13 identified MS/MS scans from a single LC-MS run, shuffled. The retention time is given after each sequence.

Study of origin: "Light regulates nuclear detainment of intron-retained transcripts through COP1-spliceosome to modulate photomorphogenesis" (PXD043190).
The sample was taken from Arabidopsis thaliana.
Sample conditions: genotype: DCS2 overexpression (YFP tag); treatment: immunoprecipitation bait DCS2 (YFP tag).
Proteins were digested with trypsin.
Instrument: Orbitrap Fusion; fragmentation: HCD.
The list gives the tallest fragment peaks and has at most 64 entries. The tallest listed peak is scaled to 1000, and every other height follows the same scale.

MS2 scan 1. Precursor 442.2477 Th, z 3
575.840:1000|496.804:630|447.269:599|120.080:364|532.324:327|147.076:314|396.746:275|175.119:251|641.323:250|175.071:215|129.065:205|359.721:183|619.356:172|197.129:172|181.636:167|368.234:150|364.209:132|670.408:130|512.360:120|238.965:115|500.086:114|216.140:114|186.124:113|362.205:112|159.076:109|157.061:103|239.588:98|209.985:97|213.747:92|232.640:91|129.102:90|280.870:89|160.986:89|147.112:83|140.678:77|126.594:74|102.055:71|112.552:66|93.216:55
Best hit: SSSAVTGPPRPIR, probability 0.99
Peak assignments: 575.840: y_11++, 496.804: y_9++, 447.269: y_8++, 532.324: y_10++, 147.076: a_2, 396.746: y_7++, 175.119: y_1, 175.071: b_2, 359.721: y_6-NH3++, 619.356: y_12++, 368.234: y_6++, 159.076: int SA, 157.061: b_2-H2O
RT: 28.3 min

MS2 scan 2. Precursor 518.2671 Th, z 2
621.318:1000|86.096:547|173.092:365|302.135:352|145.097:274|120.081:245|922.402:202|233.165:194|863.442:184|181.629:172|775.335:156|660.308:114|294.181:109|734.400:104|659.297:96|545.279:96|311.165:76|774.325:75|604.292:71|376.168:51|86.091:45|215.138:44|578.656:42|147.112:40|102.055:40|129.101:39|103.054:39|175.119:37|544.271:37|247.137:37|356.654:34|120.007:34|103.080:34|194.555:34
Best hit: TAEIPMFAR, probability 0.98
Peak assignments: 621.318: y_5, 86.096: imm L/I, 173.092: b_2, 302.135: b_3, 145.097: a_2, 120.081: imm F, 863.442: y_7, 734.400: y_6, 311.165: y_5++, 604.292: y_5-NH3, 376.168: int PMF, 102.055: imm E, 175.119: y_1
RT: 68.7 min

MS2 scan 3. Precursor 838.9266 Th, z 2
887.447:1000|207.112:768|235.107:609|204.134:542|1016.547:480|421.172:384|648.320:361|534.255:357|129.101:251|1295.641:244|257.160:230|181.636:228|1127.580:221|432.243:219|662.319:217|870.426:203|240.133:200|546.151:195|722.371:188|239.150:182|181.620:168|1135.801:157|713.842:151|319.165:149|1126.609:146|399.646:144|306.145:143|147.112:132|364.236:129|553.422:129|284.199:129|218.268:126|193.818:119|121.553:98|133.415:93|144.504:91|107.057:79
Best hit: SFADLQKPQTELDGK, probability 0.99
Peak assignments: 887.447: b_8, 207.112: a_2, 235.107: b_2, 204.134: y_2, 421.172: b_4, 534.255: b_5, 129.101: y_1-H2O, 257.160: int QK, 432.243: y_4, 662.319: b_6, 870.426: b_8-NH3, 319.165: y_3, 306.145: b_3, 147.112: y_1
RT: 56.6 min

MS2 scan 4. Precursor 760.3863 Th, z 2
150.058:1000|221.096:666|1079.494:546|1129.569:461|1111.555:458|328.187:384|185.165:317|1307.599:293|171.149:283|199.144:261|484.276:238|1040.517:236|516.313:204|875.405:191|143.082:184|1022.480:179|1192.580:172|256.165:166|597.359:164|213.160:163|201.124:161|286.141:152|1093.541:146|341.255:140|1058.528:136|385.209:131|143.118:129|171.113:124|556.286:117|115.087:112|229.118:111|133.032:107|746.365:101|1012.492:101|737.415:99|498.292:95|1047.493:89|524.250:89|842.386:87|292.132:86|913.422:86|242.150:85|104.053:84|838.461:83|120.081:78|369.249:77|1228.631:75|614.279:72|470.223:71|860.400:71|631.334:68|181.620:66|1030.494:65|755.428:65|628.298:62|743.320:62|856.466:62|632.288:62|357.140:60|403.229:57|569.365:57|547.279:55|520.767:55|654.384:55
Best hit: LVDLGFEDDIREV, probability 0.99
Peak assignments: 1079.494: y_9, 328.187: b_3, 185.165: a_2, 1307.599: y_11, 516.313: y_4, 875.405: y_7, 1022.480: y_8, 1192.580: y_10, 213.160: b_2, 286.141: int DLG, 385.209: int VDLG, 229.118: y_2-H2O, 746.365: y_6, 498.292: b_5, 120.081: imm F, 631.334: y_5, 403.229: y_3
RT: 100.8 min

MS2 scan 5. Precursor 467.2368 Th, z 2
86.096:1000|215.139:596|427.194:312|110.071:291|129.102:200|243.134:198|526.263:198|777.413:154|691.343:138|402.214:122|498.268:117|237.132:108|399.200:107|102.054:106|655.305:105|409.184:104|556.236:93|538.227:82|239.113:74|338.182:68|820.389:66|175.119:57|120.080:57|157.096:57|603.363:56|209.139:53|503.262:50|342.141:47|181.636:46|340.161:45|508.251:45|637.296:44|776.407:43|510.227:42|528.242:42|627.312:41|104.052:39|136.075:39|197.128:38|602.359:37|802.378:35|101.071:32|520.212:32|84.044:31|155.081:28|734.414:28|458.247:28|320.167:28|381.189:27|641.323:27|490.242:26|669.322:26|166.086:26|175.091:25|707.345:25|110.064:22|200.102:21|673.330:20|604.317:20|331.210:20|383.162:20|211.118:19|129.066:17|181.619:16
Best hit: LESTTHVF, probability 0.99
Peak assignments: 86.096: imm L/I, 215.139: a_2, 427.194: int STTH, 110.071: imm H, 243.134: b_2, 691.343: y_6, 402.214: y_3, 102.054: imm E, 239.113: int TH, 338.182: int THV, 820.389: y_7, 120.080: imm F, 503.262: y_4, 340.161: int TTH, 802.378: y_7-H2O, 84.044: imm E-H2O, 641.323: a_6, 669.322: b_6, 166.086: y_1, 673.330: y_6-H2O, 604.317: y_5, 211.118: int TH-CO
RT: 40.1 min

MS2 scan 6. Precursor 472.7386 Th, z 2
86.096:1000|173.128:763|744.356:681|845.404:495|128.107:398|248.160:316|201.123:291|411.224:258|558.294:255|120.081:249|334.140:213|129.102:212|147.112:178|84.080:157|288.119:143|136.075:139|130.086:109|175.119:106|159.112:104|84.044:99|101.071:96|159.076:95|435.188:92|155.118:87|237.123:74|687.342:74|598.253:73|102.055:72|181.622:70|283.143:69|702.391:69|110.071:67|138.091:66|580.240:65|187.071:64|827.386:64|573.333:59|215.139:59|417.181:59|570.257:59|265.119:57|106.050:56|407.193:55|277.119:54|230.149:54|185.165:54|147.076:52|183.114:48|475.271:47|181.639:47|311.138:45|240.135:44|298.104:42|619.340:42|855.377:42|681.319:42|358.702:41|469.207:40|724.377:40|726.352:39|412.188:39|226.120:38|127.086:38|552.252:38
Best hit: VTGEFYTK, probability 0.99
Peak assignments: 173.128: a_2, 744.356: y_6, 845.404: y_7, 248.160: y_2, 201.123: b_2, 411.224: y_3, 558.294: y_4, 120.081: imm F, 334.140: int GEF, 129.102: y_1-H2O, 147.112: y_1, 84.080: imm K-NH3, 288.119: int TGE, 136.075: imm Y, 130.086: y_1-NH3, 84.044: imm E-H2O, 159.076: int TG, 435.188: int TGEF, 237.123: int YT-CO, 102.055: imm E, 283.143: int FY-CO, 187.071: int GE, 827.386: y_7-H2O, 265.119: int YT, 277.119: int EF, 230.149: a_3, 183.114: b_2-H2O, 311.138: int FY, 240.135: b_3-H2O, 726.352: y_6-H2O, 412.188: int FYT
RT: 29.5 min

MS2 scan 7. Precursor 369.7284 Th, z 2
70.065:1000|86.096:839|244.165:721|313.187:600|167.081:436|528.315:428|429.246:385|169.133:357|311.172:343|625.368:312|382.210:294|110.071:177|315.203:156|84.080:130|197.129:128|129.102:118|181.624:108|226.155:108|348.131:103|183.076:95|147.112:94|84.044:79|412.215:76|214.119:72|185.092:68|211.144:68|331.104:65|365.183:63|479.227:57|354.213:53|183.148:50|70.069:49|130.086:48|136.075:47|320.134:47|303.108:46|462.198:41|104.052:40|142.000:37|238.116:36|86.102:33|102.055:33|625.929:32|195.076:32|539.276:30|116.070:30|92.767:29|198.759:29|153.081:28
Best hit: LPVNAPK, probability 0.99
Peak assignments: 70.065: imm P, 86.096: imm L/I, 244.165: y_2, 313.187: y_6++, 528.315: y_5, 429.246: y_4, 169.133: int PV-CO, 311.172: int PVN, 625.368: y_6, 382.210: int PVNA, 315.203: y_3, 84.080: imm K-NH3, 197.129: int PV, 129.102: y_1-H2O, 226.155: y_2-H2O, 147.112: y_1, 412.215: y_4-NH3, 214.119: int VN, 211.144: b_2, 183.148: a_2, 130.086: y_1-NH3
RT: 26.6 min

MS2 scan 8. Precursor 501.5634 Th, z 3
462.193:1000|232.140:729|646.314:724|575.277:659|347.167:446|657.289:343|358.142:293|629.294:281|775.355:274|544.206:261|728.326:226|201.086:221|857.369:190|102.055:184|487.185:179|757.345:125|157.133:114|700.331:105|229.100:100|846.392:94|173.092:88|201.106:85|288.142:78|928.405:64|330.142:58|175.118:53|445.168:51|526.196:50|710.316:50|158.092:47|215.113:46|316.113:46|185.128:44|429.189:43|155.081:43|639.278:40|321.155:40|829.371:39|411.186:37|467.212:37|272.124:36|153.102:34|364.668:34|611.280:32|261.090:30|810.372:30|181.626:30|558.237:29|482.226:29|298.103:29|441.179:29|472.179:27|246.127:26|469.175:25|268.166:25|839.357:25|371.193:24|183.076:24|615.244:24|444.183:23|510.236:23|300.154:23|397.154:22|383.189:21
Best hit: PMEEGLAEAIDDGR, probability 0.99
Peak assignments: 462.193: y_4, 232.140: y_2, 646.314: y_6, 575.277: y_5, 347.167: y_3, 657.289: b_6, 358.142: b_3, 629.294: y_6-NH3, 775.355: y_7, 544.206: b_5, 728.326: b_7, 201.086: int AE, 857.369: b_8, 102.055: imm E, 487.185: b_4, 757.345: y_7-H2O, 157.133: int LA-CO, 700.331: a_7, 229.100: b_2, 846.392: y_8, 173.092: int AE-CO, 201.106: a_2, 288.142: y_5++, 928.405: b_9, 175.118: y_1, 445.168: y_4-NH3, 526.196: b_5-H2O, 710.316: b_7-H2O, 158.092: y_1-NH3, 215.113: y_2-NH3, 316.113: int EEG, 185.128: int LA, 639.278: b_6-H2O, 829.371: y_8-NH3, 272.124: int AEA, 261.090: int ME, 298.103: int EEG-H2O, 469.175: b_4-H2O, 839.357: b_8-H2O, 371.193: int EGLA, 183.076: int AE-H2O, 444.183: y_4-H2O, 300.154: int EGL
RT: 70.6 min

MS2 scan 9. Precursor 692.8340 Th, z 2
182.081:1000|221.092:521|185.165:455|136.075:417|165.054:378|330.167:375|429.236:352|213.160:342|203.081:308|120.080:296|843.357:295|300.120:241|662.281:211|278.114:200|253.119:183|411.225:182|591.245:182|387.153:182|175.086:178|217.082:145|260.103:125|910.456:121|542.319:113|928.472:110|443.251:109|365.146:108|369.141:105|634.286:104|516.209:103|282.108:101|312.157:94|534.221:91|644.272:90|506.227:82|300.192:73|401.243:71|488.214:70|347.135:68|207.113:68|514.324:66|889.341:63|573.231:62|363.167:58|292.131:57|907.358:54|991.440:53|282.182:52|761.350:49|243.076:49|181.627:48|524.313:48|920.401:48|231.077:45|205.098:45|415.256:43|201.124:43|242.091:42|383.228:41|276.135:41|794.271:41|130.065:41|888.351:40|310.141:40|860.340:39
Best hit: VISELPSDSFGAY, probability 0.99
Peak assignments: 182.081: y_1, 185.165: a_2, 136.075: imm Y, 330.167: int ISE, 429.236: b_4, 213.160: b_2, 120.080: imm F, 843.357: y_8, 300.120: int PSD, 253.119: y_2, 411.225: b_4-H2O, 591.245: int PSDSFG, 387.153: int PSDS, 217.082: int SE, 910.456: b_9-H2O, 542.319: b_5, 928.472: b_9, 443.251: int ISEL, 282.108: int PSD-H2O, 312.157: int ISE-H2O, 534.221: int PSDSF, 300.192: b_3, 401.243: a_4, 514.324: a_5, 363.167: int SFGA, 292.131: y_3-H2O, 282.182: b_3-H2O, 524.313: b_5-H2O, 205.098: int FG, 201.124: int IS, 276.135: int FGA, 310.141: y_3
RT: 93.9 min

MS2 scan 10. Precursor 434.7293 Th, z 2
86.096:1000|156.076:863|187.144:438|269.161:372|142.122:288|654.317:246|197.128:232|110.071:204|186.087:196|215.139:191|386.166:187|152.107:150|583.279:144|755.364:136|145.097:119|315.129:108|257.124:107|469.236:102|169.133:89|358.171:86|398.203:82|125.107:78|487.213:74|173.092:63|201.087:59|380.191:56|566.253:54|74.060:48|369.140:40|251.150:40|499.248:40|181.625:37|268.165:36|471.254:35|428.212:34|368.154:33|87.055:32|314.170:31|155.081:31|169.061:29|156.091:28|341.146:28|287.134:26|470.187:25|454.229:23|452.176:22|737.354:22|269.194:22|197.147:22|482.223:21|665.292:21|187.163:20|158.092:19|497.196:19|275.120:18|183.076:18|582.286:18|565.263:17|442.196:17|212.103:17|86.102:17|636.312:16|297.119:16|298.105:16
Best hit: LTANAEIH, probability 0.99
Peak assignments: 86.096: imm L/I, 156.076: y_1, 187.144: a_2, 269.161: y_2, 654.317: y_6, 197.128: b_2-H2O, 110.071: imm H, 186.087: int AN, 215.139: b_2, 386.166: int ANAE, 583.279: y_5, 755.364: y_7, 145.097: int TA-CO, 315.129: int NAE, 257.124: int ANA, 469.236: y_4, 358.171: int TANA, 398.203: y_3, 173.092: int TA, 201.087: int AE, 380.191: y_3-H2O, 566.253: y_5-NH3, 74.060: imm T, 251.150: y_2-H2O, 268.165: b_3-H2O, 471.254: b_5, 428.212: int NAEI, 87.055: imm N, 314.170: int AEI, 155.081: int TA-H2O, 287.134: int TAN, 454.229: b_5-NH3, 737.354: y_7-H2O, 158.092: int AN-CO, 183.076: int AE-H2O, 582.286: b_6-H2O, 565.263: y_5-H2O, 636.312: y_6-H2O, 297.119: int NAE-H2O
RT: 24.8 min

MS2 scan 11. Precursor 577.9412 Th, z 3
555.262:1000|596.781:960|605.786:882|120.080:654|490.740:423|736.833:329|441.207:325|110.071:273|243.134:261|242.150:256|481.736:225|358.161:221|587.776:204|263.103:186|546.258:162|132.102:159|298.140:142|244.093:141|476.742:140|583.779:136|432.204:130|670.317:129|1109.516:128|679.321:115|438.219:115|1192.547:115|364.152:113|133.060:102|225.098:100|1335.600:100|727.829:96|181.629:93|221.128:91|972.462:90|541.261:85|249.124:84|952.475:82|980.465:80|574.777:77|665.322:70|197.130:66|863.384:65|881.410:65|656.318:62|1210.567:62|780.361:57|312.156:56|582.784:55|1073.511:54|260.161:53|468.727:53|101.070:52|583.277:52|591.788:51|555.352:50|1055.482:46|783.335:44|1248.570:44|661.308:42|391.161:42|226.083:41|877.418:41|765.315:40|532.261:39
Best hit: HSGRPGGMTVETFDQL, probability 0.99
Peak assignments: 555.262: b_11++, 596.781: b_12-H2O++, 605.786: b_12++, 120.080: imm F, 490.740: b_10++, 736.833: b_14++, 441.207: b_9++, 110.071: imm H, 243.134: y_2-NH3, 242.150: y_2-H2O, 481.736: b_10-H2O++, 358.161: y_3-NH3, 263.103: int FD, 546.258: b_11-H2O++, 132.102: y_1, 244.093: int DQ, 432.204: b_9-H2O++, 670.317: b_13-H2O++, 1109.516: b_11, 679.321: b_13++, 438.219: b_4, 1192.547: b_12-H2O, 364.152: int TFD, 225.098: b_2, 727.829: b_14-H2O++, 221.128: int TF-CO, 249.124: int TF, 952.475: a_10, 980.465: b_10, 881.410: b_9, 1210.567: b_12, 780.361: b_8, 260.161: y_2, 101.070: imm Q, 391.161: int FDQ
RT: 68.9 min

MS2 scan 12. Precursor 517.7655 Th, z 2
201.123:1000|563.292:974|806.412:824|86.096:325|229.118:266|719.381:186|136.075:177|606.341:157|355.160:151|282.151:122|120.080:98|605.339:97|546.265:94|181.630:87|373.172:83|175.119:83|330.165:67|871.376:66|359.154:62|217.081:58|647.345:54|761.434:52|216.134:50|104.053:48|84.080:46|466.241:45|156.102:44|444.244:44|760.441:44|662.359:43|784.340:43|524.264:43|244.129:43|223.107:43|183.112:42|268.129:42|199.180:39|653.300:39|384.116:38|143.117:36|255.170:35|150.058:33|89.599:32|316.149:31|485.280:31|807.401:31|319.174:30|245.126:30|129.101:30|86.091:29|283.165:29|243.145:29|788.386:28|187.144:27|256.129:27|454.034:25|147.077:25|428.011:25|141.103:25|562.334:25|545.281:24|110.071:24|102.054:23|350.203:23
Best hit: DISGVPFGSR, probability 0.99
Peak assignments: 201.123: a_2, 563.292: y_5, 806.412: y_8, 86.096: imm L/I, 229.118: b_2, 719.381: y_7, 355.160: b_4-H2O, 282.151: y_5++, 120.080: imm F, 546.265: y_5-NH3, 373.172: b_4, 175.119: y_1, 466.241: y_4, 662.359: y_6, 244.129: int SGV, 316.149: b_3, 319.174: y_3, 245.126: y_2-NH3, 545.281: y_5-H2O
RT: 60.3 min

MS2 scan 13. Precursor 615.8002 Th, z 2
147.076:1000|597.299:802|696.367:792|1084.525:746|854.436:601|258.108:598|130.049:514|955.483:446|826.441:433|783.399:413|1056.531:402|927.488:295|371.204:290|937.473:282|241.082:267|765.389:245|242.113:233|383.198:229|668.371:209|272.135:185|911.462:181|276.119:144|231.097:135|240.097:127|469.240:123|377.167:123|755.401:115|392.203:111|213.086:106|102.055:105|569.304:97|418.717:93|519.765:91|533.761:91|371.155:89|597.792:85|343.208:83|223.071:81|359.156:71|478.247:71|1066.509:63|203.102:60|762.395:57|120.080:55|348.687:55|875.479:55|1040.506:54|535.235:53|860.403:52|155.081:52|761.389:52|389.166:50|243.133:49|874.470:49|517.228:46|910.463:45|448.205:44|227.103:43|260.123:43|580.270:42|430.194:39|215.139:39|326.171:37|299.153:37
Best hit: RDVPEVSATEQ, probability 0.99
Peak assignments: 147.076: y_1, 597.299: b_5, 696.367: b_6, 1084.525: b_10, 854.436: b_8, 258.108: y_2-H2O, 130.049: y_1-NH3, 955.483: b_9, 826.441: a_8, 783.399: b_7, 1056.531: a_10, 927.488: a_9, 371.204: b_3, 937.473: b_9-H2O, 765.389: b_7-H2O, 242.113: int SAT-H2O, 383.198: b_7-H2O++, 668.371: a_6, 272.135: b_2, 276.119: y_2, 231.097: int TE, 469.240: b_9-H2O++, 377.167: y_3, 755.401: a_7, 392.203: b_7++, 213.086: int TE-H2O, 102.055: imm E, 569.304: a_5, 418.717: b_8-H2O++, 533.761: b_10-H2O++, 343.208: a_3, 359.156: y_3-H2O, 478.247: b_9++, 1066.509: b_10-H2O, 203.102: int TE-CO, 348.687: b_6++, 535.235: y_5, 860.403: y_8, 389.166: int SATE, 517.228: y_5-H2O, 448.205: y_4, 227.103: int PE, 260.123: int SAT, 580.270: b_5-NH3, 430.194: y_4-H2O, 326.171: int VPE, 299.153: b_5++
RT: 30.4 min